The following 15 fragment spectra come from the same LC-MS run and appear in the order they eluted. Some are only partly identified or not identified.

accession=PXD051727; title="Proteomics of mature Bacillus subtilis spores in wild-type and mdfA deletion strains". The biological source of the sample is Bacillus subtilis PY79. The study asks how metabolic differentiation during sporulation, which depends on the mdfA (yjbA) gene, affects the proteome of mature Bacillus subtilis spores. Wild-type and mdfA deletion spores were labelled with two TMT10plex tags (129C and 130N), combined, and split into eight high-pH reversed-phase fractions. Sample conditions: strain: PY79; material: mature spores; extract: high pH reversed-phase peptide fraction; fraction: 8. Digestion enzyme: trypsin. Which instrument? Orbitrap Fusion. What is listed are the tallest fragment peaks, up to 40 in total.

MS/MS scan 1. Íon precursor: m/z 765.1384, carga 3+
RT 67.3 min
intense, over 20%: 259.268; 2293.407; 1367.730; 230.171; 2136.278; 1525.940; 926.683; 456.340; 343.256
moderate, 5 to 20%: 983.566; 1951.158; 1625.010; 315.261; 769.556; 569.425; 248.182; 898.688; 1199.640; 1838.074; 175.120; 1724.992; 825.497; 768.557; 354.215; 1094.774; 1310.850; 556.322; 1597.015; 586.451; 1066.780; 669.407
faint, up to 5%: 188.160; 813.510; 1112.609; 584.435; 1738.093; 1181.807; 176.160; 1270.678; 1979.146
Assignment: [+229.1629]-ILLK[+229.1629]PASEGTGVIAGGPVR [near certain]
Mods: a TMT 6/10/11-plex tag on the N-terminus and a TMT 6/10/11-plex tag on K4 | Chemical formula: C98[13C]8H183N25[15N]2O28 | Precursor mass error: -0.1 ppm | Share of listed intensity explained: 71% | Bonds covered: 13 of 18
Peak assignments: 175.120 (y1), 230.171 (whole tag), 315.261 (a1), 343.256 (b1), 354.215 (y3-NH3), 456.340 (b2), 556.322 (y6), 569.425 (b3), 584.435 (int. LLK[+229.1629]), 669.407 (y7), 825.497 (y9), 898.688 (a4), 926.683 (b4), 983.566 (y11), 1066.780 (a6), 1094.774 (b6), 1112.609 (y12), 1181.807 (b7), 1199.640 (y13), 1270.678 (y14), 1310.850 (b8), 1367.730 (y15), 1525.940 (b11), 1597.015 (a12), 1625.010 (b12), 1724.992 (y16), 1738.093 (b13), 1838.074 (y17), 1951.158 (y18), 2293.407 (parent)

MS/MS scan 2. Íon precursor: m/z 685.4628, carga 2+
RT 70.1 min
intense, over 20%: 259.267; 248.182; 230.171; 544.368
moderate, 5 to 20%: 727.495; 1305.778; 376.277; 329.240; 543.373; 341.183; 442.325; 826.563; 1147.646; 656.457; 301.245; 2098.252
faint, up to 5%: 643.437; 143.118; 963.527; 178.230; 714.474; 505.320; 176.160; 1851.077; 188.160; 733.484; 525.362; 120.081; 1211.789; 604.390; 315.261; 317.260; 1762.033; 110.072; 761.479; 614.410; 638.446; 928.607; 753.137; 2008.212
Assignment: [+229.1629]-VLTIAVPAK[+229.1629] [near certain]
Mods: a TMT 6/10/11-plex tag on the N-terminus and a TMT 6/10/11-plex tag on K9 | Chemical formula: C59[13C]8H118N12[15N]2O15 | Precursor mass error: +0.0 ppm | Share of listed intensity explained: 39% | Bonds covered: 7 of 8
Peak assignments: 230.171 (whole tag), 301.245 (a1), 329.240 (b1), 376.277 (y1), 442.325 (b2), 525.362 (b3-H2O), 543.373 (b3), 544.368 (y3), 638.446 (b4-H2O), 643.437 (y4), 656.457 (b4), 714.474 (y5), 727.495 (b5), 826.563 (b6), 928.607 (y7)

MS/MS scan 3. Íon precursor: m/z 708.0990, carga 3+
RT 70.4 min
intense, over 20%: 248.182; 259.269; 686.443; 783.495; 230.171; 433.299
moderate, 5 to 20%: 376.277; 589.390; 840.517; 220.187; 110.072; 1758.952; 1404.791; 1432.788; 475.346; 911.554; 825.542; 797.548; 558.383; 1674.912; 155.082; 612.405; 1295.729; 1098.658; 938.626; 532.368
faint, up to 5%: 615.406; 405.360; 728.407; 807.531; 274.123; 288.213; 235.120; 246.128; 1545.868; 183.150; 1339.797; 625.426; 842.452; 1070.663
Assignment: SLK[+229.1629]GPILC[+57.0215]LAGPPGVGK[+229.1629] [near certain]
Mods: a TMT 6/10/11-plex tag on K3, carbamidomethylation on C8 and a TMT 6/10/11-plex tag on K17 | Chemical formula: C91[13C]8H170N22[15N]2O24S | Precursor mass error: +0.1 ppm | Share of listed intensity explained: 43% | Bonds covered: 13 of 16
Peak assignments: 230.171 (whole tag), 376.277 (y1), 433.299 (y2), 532.368 (y3), 558.383 (b3), 589.390 (y4), 615.406 (b4), 625.426 (int. LK[+229.1629]GP), 686.443 (y5), 783.495 (y6), 797.548 (a6), 807.531 (b6-H2O), 825.542 (b6), 840.517 (y7), 911.554 (y8), 938.626 (b7), 1070.663 (a8), 1098.658 (b8), 1339.797 (b11)

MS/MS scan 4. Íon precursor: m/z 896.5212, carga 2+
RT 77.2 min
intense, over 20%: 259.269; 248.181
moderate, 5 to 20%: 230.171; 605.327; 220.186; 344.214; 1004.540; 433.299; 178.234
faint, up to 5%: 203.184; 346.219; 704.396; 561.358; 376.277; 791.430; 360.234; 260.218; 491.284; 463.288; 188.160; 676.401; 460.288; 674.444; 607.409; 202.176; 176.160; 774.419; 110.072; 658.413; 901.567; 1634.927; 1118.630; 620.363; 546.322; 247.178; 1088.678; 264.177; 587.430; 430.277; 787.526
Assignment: [+229.1629]-NFNVSVNILQGK[+229.1629] picked at isotope +1 [very likely]
Mods: a TMT 6/10/11-plex tag on the N-terminus and a TMT 6/10/11-plex tag on K12 | Chemical formula: C75[13C]8H137N19[15N]2O22 | Share of listed intensity explained: 21% | Bonds covered: 11 of 11
Peak assignments: 230.171 (whole tag), 344.214 (b1), 376.277 (y1), 433.299 (y2), 463.288 (a2), 491.284 (b2), 561.358 (y3), 605.327 (b3), 674.444 (y4), 676.401 (a4), 704.396 (b4), 787.526 (y5), 791.430 (b5), 901.567 (y6), 1004.540 (b7)

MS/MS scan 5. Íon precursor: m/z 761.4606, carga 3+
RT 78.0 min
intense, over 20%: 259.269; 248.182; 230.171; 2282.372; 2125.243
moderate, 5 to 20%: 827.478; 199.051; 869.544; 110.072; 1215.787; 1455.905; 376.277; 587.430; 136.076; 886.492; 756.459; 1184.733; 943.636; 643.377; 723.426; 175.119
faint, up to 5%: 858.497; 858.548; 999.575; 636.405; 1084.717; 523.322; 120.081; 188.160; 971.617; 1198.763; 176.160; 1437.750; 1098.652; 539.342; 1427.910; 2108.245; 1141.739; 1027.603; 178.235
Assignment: [+229.1629]-VD[-18.0106]IPSYLVK[+229.1629]PGQTIGVR [long shot]
Peak assignments: 136.076 (immonium Y), 175.119 (y1), 230.171 (whole tag), 539.342 (b3), 723.426 (b5), 827.478 (y8), 858.497 (a6), 886.492 (b6), 999.575 (b7), 1098.652 (b8), 1184.733 (y9), 1427.910 (a9), 1455.905 (b9), 2108.245 (b16), 2282.372 (parent)

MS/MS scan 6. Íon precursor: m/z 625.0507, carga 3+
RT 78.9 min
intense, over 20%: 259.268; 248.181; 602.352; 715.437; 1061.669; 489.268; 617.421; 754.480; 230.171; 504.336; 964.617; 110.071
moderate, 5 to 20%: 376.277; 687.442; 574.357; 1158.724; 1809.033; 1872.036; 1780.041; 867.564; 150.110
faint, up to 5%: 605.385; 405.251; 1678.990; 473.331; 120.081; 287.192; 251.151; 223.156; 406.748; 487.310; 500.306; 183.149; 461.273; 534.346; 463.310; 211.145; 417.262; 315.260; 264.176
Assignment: [+229.1629]-GW[+15.9949]LIPPPLHLQK[+229.1629] [very likely]
Mods: a TMT 6/10/11-plex tag on the N-terminus, oxidation on W2 and a TMT 6/10/11-plex tag on K12 | Chemical formula: C85[13C]8H147N19[15N]2O19 | Precursor mass error: -4.7 ppm | Share of listed intensity explained: 65% | Bonds covered: 11 of 11
Peak assignments: 110.071 (immonium H), 183.149 (int. IP-CO), 211.145 (int. IP), 223.156 (int. LH-CO), 230.171 (whole tag), 251.151 (int. LH), 287.192 (b1), 376.277 (y1), 405.251 (int. IPPP), 461.273 (a2), 487.310 (y2-NH3), 489.268 (b2), 504.336 (y2), 574.357 (a3), 602.352 (b3), 617.421 (y3), 687.442 (a4), 715.437 (b4), 754.480 (y4), 867.564 (y5), 964.617 (y6), 1061.669 (y7), 1158.724 (y8)

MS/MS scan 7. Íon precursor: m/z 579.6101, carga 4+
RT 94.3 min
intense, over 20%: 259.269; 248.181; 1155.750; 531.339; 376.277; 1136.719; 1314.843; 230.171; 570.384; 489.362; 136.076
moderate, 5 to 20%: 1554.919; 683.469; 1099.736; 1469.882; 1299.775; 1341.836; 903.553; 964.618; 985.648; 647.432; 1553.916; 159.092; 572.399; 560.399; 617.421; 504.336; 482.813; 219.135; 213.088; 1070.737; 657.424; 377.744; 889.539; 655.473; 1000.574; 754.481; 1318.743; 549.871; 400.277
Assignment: [+229.1629]-LK[+229.1629]EVGLGWPDLSALK[+229.1629] picked at isotope +2 [near certain]
Mods: a TMT 6/10/11-plex tag on the N-terminus, a TMT 6/10/11-plex tag on K2 and a TMT 6/10/11-plex tag on K15 | Chemical formula: C100[13C]12H184N21[15N]3O27 | Share of listed intensity explained: 30% | Bonds covered: 9 of 14
Peak assignments: 159.092 (immonium W), 230.171 (whole tag), 376.277 (y1), 489.362 (y2), 549.871 (b6++), 560.399 (y3), 647.432 (y4), 985.648 (b5), 1155.750 (b7), 1341.836 (b8), 1553.916 (b10), 1554.919 (b10 isotope)

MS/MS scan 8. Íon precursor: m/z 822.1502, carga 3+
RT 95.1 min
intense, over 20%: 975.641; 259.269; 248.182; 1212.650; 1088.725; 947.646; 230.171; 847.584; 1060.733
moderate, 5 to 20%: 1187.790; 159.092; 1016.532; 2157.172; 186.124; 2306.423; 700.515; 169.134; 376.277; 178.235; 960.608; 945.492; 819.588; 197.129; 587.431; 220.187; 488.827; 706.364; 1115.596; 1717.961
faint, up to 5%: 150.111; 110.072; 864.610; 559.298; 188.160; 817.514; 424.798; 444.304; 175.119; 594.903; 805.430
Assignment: [+229.1629]-K[+229.1629]LFQIVPVAGM[+15.9949]VFGAAANR picked at isotope +1 [near certain]
Mods: a TMT 6/10/11-plex tag on the N-terminus, a TMT 6/10/11-plex tag on K1 and oxidation on M11 | Chemical formula: C108[13C]8H189N27[15N]2O27S | Share of listed intensity explained: 54% | Bonds covered: 10 of 18
Peak assignments: 175.119 (y1), 230.171 (whole tag), 559.298 (y6), 587.431 (b1), 700.515 (b2), 706.364 (y7), 805.430 (y8), 819.588 (a3), 847.584 (b3), 945.492 (y10-CH4SO), 947.646 (a4), 975.641 (b4), 1016.532 (y11-CH4SO), 1060.733 (a5), 1088.725 (b5), 1115.596 (y12-CH4SO), 1187.790 (b6), 1212.650 (y13-CH4SO)

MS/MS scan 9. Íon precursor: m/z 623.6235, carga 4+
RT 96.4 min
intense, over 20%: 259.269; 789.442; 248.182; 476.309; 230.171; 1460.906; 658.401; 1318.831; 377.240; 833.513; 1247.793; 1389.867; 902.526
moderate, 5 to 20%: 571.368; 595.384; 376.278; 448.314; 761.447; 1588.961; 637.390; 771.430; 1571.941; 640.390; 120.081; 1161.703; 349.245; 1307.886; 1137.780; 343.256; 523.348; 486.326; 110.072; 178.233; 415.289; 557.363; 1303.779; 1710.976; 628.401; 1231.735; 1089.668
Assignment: [+229.1629]-IIN[+0.9840]SMLQAAAGK[+229.1629]PVNFK[+229.1629] picked at isotope +1 [very likely]
Mods: a TMT 6/10/11-plex tag on the N-terminus, deamidation on N3, a TMT 6/10/11-plex tag on K12 and a TMT 6/10/11-plex tag on K17 | Chemical formula: C105[13C]12H195N24[15N]3O29S | Share of listed intensity explained: 58% | Bonds covered: 13 of 16
Peak assignments: 120.081 (immonium F), 230.171 (whole tag), 343.256 (b1), 376.278 (y1), 415.289 (int. GK[+229.1629]), 486.326 (int. AGK[+229.1629]), 523.348 (y2), 557.363 (int. AAGK[+229.1629]), 571.368 (b3), 637.390 (y3), 640.390 (b4-H2O), 658.401 (b4), 761.447 (a5), 771.430 (b5-H2O), 789.442 (b5), 833.513 (y5), 902.526 (b6), 1247.793 (y7), 1318.831 (y8), 1389.867 (y9), 1460.906 (y10), 1571.941 (y11-NH3), 1588.961 (y11)

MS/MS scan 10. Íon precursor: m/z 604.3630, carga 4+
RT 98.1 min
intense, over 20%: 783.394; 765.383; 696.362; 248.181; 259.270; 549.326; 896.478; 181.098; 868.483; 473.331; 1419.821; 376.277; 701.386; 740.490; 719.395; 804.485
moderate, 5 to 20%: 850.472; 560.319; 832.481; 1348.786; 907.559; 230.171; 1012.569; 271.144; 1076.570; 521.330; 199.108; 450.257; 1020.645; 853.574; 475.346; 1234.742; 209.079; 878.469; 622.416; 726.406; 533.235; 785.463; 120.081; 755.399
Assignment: [+229.1629]-LTALHAALVN[+0.9840]GGAFLYVPK[+229.1629] [toss-up]
Peak assignments: 120.081 (immonium F), 230.171 (whole tag), 376.277 (y1), 473.331 (y2), 907.559 (b7), 1020.645 (b8), 1234.742 (b10), 1348.786 (b12), 1419.821 (b13)

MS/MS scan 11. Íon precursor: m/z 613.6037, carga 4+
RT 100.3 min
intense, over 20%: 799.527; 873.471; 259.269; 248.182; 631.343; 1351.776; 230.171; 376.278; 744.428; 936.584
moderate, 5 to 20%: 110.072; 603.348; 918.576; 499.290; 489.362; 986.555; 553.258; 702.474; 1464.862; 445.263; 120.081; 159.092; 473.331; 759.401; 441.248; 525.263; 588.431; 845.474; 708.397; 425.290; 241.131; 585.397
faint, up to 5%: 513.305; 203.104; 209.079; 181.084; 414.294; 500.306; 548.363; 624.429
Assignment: [+229.1629]-GTGWIEILGAGMVHPNVLK[+229.1629] picked at isotope +1 [near certain]
Mods: a TMT 6/10/11-plex tag on the N-terminus and a TMT 6/10/11-plex tag on K19 | Chemical formula: C107[13C]8H186N26[15N]2O28S | Share of listed intensity explained: 63% | Bonds covered: 12 of 18
Peak assignments: 110.072 (immonium H), 159.092 (immonium W), 230.171 (whole tag), 376.278 (y1), 445.263 (b3), 489.362 (y2), 588.431 (y3), 603.348 (a4), 631.343 (b4), 702.474 (y4), 744.428 (b5), 799.527 (y5), 845.474 (a6), 873.471 (b6), 936.584 (y6), 986.555 (b7), 1351.776 (y11), 1464.862 (y12)

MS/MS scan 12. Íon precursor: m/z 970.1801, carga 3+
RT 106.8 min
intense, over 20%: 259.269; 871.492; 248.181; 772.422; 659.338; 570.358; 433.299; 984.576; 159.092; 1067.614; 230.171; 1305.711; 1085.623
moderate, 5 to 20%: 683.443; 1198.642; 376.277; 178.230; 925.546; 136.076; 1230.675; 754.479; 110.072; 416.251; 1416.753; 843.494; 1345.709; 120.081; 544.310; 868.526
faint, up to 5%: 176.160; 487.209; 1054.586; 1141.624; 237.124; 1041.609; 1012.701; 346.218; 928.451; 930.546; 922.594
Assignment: [+229.1629]-WQDLVLTYGWAFGSEGNALHGK[+229.1629] picked at isotope +1 [near certain]
Mods: a TMT 6/10/11-plex tag on the N-terminus and a TMT 6/10/11-plex tag on K22 | Chemical formula: C130[13C]8H201N31[15N]2O36 | Share of listed intensity explained: 76% | Bonds covered: 20 of 21
Peak assignments: 110.072 (immonium H), 120.081 (immonium F), 136.076 (immonium Y), 159.092 (immonium W), 230.171 (whole tag), 376.277 (y1), 416.251 (b1), 433.299 (y2), 544.310 (b2), 570.358 (y3), 659.338 (b3), 683.443 (y4), 754.479 (y5), 772.422 (b4), 843.494 (a5), 868.526 (y6), 871.492 (b5), 925.546 (y7), 984.576 (b6), 1054.586 (y8), 1067.614 (b7-H2O), 1085.623 (b7), 1141.624 (y9), 1198.642 (y10), 1230.675 (b8-H2O), 1305.711 (b9), 1345.709 (y11), 1416.753 (y12)

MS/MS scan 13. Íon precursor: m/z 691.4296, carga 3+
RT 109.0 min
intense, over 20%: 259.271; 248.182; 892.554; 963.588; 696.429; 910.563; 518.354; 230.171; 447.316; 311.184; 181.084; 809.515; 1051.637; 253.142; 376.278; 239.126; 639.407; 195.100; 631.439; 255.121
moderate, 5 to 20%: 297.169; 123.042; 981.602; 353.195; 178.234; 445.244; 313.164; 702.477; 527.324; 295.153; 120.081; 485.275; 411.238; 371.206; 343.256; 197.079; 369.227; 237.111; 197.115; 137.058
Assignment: [+229.1629]-GAPAIGITAAFGLALAAK[+229.1629] picked at isotope +1 [near certain]
Mods: a TMT 6/10/11-plex tag on the N-terminus and a TMT 6/10/11-plex tag on K18 | Chemical formula: C91[13C]8H165N21[15N]2O24 | Share of listed intensity explained: 44% | Bonds covered: 10 of 17
Peak assignments: 120.081 (immonium F), 230.171 (whole tag), 376.278 (y1), 447.316 (y2), 518.354 (y3), 631.439 (y4), 639.407 (b5), 696.429 (b6), 702.477 (y5), 809.515 (b7), 892.554 (b8-H2O), 910.563 (b8), 963.588 (b9-H2O), 981.602 (b9)

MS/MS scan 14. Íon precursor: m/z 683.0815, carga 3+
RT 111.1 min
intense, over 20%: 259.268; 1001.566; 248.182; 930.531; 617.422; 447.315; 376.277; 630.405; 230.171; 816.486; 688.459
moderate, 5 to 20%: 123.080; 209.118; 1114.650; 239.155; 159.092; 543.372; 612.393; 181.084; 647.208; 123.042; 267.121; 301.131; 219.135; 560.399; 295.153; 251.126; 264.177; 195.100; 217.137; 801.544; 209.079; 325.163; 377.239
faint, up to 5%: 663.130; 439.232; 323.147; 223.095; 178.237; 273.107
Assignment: [+229.1629]-VLTSWNALMIAGLAK[+229.1629] picked at isotope +1 [near certain]
Mods: a TMT 6/10/11-plex tag on the N-terminus and a TMT 6/10/11-plex tag on K15 | Chemical formula: C89[13C]8H162N20[15N]2O23S | Share of listed intensity explained: 53% | Bonds covered: 12 of 14
Peak assignments: 159.092 (immonium W), 230.171 (whole tag), 301.131 (int. WN), 376.277 (y1), 447.315 (y2), 543.372 (b3), 560.399 (y3), 612.393 (b4-H2O), 617.422 (y4), 630.405 (b4), 688.459 (y5), 801.544 (y6), 816.486 (b5), 930.531 (b6), 1001.566 (b7), 1114.650 (b8)

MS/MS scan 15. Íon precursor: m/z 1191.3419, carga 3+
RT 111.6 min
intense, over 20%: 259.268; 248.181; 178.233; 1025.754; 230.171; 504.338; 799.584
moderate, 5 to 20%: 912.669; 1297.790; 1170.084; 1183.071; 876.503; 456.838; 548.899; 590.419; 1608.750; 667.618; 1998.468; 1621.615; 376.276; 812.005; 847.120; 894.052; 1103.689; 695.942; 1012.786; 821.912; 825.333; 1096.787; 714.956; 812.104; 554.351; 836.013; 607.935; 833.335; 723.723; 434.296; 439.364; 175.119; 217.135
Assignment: [+229.1629]-K[+229.1629]IVLIATQPFSEDFYSGVLQGLSDQK[+229.1629] picked at isotope +1 [very likely]
Mods: a TMT 6/10/11-plex tag on the N-terminus, a TMT 6/10/11-plex tag on K1 and a TMT 6/10/11-plex tag on K26 | Chemical formula: C156[13C]12H267N34[15N]3O47 | Share of listed intensity explained: 30% | Bonds covered: 7 of 25
Peak assignments: 230.171 (whole tag), 376.276 (y1), 456.838 (b4++), 504.338 (y2), 548.899 (b6++), 590.419 (b7-H2O++), 799.584 (b3), 876.503 (y6), 912.669 (b4), 1025.754 (b5), 1096.787 (b6)